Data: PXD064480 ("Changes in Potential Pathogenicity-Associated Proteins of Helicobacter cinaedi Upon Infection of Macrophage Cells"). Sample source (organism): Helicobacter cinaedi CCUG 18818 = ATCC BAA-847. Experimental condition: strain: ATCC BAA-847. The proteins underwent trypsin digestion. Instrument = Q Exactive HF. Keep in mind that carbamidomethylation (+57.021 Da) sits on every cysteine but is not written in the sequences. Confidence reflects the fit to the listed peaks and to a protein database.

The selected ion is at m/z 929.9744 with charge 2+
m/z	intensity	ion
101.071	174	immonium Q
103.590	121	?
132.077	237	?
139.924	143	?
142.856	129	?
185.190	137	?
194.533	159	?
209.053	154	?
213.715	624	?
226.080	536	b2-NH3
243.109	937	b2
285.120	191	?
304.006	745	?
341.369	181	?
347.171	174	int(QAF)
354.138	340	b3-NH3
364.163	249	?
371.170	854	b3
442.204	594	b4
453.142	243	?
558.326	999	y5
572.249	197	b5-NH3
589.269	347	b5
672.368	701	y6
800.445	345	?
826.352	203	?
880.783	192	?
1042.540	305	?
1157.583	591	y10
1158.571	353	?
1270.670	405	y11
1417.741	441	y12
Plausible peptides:
1) NQQAFIDNQKNPNSIK: probable, 90%
Chemical formula: C79H127N25O27; Monoisotopic mass: 1857.9333 Da; Precursor mass error: +0.5 ppm; Bonds covered: 7 of 15; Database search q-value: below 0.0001; Taxon: Helicobacter cinaedi